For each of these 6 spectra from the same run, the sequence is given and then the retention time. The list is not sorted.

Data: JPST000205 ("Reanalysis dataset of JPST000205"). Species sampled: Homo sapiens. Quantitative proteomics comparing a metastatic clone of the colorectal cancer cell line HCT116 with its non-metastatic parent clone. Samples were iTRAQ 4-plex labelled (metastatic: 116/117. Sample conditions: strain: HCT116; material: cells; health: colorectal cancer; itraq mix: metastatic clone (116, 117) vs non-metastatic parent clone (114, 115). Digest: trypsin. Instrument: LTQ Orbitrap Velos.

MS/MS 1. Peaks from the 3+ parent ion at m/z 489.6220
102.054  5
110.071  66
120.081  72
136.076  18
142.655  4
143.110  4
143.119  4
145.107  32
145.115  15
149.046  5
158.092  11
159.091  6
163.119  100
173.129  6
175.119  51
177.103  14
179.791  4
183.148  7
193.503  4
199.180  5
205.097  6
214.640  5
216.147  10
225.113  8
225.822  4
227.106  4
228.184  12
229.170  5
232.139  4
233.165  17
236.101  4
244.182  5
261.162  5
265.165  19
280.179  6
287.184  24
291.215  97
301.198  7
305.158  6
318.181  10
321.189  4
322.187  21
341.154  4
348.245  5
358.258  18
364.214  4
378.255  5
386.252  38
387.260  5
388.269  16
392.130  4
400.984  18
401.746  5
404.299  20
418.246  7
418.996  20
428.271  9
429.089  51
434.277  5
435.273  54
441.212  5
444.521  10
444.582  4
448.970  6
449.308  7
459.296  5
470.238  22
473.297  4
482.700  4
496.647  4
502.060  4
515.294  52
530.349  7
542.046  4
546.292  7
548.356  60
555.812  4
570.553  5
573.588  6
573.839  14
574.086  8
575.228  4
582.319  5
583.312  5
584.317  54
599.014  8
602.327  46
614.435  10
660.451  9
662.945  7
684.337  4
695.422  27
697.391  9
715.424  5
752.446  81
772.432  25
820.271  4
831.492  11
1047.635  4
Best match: [+144.1021]-AAVESLGFILFR
Confidence in the match: near certain
Identified fragments:
752.446  y6
120.081  imm(F)
548.356  y4
584.317  b5-H2O
435.273  y3
515.294  b4
175.119  y1
602.327  b5
386.252  b3
695.422  y5
772.432  b7
287.184  b2
322.187  y2
358.258  a3
233.165  int. FI-CO
177.103  int. GF-CO
158.092  y1-NH3
216.147  b1
318.181  int. LGF
530.349  y4-H2O
418.246  y3-NH3
205.097  int. GF
305.158  y2-NH3
261.162  int. FI
102.054  imm(E)
Recorded at 120.6 min

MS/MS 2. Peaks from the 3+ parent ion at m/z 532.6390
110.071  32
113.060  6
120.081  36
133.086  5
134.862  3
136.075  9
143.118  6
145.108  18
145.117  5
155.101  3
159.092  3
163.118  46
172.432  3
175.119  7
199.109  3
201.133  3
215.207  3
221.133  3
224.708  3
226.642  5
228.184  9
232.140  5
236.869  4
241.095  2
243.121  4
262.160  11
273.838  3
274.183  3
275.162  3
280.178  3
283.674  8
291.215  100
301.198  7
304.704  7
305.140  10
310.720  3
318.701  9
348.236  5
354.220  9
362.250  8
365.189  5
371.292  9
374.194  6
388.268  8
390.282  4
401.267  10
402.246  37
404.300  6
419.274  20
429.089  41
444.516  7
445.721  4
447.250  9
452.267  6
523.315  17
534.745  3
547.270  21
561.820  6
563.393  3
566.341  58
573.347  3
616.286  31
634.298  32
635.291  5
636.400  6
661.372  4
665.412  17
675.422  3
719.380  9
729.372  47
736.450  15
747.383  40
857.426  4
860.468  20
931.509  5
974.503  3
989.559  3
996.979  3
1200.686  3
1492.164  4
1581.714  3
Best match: [+144.1021]-C[+57.0215]IESLIAVFQK[+144.1021]
Confidence in the match: near certain
Identified fragments:
291.215  y1
566.341  y3
729.372  b5-H2O
747.383  b5
402.246  y2-NH3
120.081  imm(F)
634.298  b4
616.286  b4-H2O
547.270  b3
419.274  y2
860.468  b6
665.412  y4
736.450  y5
305.140  b1
283.674  y3++
931.509  b7
275.162  y3-NH3++
Recorded at 111.5 min

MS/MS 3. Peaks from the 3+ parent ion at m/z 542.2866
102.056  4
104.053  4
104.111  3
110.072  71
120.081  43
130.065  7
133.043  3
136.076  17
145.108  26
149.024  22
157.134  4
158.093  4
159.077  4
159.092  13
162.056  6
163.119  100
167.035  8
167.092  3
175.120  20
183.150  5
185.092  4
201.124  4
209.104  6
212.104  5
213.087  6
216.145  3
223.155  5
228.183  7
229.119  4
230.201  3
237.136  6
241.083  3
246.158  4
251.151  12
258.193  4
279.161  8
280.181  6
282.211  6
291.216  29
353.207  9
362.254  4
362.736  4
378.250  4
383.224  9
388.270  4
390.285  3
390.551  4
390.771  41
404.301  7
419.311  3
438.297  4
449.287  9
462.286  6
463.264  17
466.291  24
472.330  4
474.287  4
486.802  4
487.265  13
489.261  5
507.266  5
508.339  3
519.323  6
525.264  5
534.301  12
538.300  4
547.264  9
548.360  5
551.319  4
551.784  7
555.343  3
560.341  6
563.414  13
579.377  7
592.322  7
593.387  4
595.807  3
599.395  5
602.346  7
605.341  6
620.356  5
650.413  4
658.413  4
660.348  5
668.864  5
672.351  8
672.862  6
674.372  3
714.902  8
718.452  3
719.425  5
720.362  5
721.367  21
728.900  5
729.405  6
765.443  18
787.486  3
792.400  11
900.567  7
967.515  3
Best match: [+144.1021]-TAFQEALDAAGDK[+144.1021]
Confidence in the match: near certain
Identified fragments:
120.081  imm(F)
291.216  y1
145.108  cleaved tag
721.367  b5
463.264  y3
534.301  y4
792.400  b6
592.322  b4
605.341  y5
720.362  y6
102.056  imm(E)
246.158  b1
Recorded at 75.5 min

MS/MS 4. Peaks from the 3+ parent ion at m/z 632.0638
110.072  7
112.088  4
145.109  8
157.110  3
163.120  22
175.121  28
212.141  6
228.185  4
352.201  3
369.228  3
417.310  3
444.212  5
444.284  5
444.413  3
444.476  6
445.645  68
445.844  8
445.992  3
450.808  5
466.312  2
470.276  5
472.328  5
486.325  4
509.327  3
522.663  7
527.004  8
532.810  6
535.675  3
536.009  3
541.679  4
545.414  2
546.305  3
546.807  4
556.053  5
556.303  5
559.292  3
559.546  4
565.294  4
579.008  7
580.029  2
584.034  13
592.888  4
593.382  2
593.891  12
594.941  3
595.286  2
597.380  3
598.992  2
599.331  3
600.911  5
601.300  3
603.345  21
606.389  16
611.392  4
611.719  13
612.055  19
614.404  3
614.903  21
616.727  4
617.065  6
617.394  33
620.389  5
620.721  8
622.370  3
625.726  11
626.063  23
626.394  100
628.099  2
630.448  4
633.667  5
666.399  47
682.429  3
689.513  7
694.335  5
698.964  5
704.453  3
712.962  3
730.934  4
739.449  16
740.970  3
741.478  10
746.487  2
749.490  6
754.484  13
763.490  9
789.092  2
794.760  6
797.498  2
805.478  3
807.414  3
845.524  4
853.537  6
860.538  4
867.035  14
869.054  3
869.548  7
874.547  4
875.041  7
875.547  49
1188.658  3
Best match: [+144.1021]-K[+144.1021]K[+144.1021]PNATRPVTPPR
Confidence in the match: near certain
Identified fragments:
626.394  p-NH3+++
666.399  y6
175.121  y1
626.063  p-H2O+++
614.903  b7++
603.345  y11++
739.449  y12++
606.389  b7-NH3++
754.484  b10-H2O++
763.490  b10++
689.513  b2
470.276  y4
450.808  b4++
112.088  imm(R-NH3)
486.325  b5++
860.538  b12++
730.934  y12-NH3++
417.310  b1
352.201  y3-NH3
805.478  y7-NH3
369.228  y3
712.962  b9++
704.453  b9-NH3++
157.110  y1-H2O
546.305  y10-NH3++
1188.658  y11-NH3
Recorded at 9.4 min

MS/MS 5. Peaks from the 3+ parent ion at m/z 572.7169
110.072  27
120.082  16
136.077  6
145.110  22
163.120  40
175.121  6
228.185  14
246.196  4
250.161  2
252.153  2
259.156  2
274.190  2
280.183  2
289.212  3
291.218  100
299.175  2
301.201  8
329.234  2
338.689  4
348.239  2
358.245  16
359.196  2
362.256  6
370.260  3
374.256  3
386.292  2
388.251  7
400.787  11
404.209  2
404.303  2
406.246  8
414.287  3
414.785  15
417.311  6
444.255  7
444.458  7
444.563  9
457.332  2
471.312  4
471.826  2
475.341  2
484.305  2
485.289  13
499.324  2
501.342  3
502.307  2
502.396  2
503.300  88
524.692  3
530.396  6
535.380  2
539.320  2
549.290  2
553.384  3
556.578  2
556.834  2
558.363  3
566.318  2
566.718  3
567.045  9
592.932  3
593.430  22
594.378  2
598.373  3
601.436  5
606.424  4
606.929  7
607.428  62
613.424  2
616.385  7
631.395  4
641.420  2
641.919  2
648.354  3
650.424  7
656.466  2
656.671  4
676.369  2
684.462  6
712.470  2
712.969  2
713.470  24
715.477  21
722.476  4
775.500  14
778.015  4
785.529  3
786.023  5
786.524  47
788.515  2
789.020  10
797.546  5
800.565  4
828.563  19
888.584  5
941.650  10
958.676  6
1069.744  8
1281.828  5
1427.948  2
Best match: [+144.1021]-K[+144.1021]IANLLK[+144.1021]PDK[+144.1021]
Confidence in the match: very likely
Identified fragments:
291.218  y1
503.300  y3
607.428  b7++
713.470  b9++
145.110  cleaved tag
715.477  b4
828.563  b5
358.245  b4++
414.785  b5++
775.500  y4
485.289  y3-H2O
941.650  b6
567.045  p-NH3+++
406.246  y2
388.251  y4++
650.424  y9++
530.396  b2
417.311  b1
888.584  y5
1281.828  y9-H2O
601.436  b3
800.565  a5
566.718  p-H2O+++
501.342  y6++
370.260  int. K[+144.1021]P
598.373  int. LK[+144.1021]PD
558.363  y7++
641.919  y9-H2O++ isotope
641.420  y9-H2O++
502.396  a2
386.292  int. LK[+144.1021]
252.153  y3++
299.175  int. IAN
274.190  y1-NH3
613.424  int. NLLK[+144.1021]
Recorded at 41.5 min

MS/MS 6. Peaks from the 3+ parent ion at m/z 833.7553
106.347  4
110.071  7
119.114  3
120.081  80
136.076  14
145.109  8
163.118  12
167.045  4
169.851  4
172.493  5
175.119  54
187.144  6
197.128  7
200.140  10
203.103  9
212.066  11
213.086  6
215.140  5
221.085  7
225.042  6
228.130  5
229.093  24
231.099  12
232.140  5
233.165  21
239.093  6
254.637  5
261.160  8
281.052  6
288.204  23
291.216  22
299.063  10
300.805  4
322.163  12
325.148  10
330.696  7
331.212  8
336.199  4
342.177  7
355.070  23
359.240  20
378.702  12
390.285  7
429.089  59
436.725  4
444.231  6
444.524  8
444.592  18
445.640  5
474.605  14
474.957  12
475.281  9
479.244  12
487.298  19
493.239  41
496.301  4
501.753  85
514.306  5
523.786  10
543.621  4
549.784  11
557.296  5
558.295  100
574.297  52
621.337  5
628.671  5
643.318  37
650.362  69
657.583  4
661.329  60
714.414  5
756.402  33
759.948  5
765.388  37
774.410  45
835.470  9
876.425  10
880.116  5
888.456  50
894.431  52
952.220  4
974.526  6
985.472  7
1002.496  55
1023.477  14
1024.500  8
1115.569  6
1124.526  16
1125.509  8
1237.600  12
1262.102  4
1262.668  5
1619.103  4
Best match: [+144.1021]-SVNESLNNLFITEEDYQALR
Confidence in the match: near certain
Identified fragments:
120.081  imm(F)
650.362  y5
661.329  b5
1002.496  b8
175.119  y1
574.297  b4
894.431  y7
888.456  b7
774.410  b6
643.318  b5-H2O
765.388  y6
756.402  b6-H2O
229.093  int. NN
288.204  y2
233.165  int. LF-CO
359.240  y3
487.298  y4
1124.526  y9
136.076  imm(Y)
1023.477  y8
231.099  int. TE
1237.600  y10
876.425  y7-H2O
203.103  int. TE-CO
331.212  b2
145.109  cleaved tag
261.160  int. LF
342.177  int. LNN
197.128  int. IT-H2O
985.472  b8-NH3
1115.569  b9
213.086  int. TE-H2O
187.144  int. IT-CO
215.140  int. IT
232.140  b1
Recorded at 107.6 min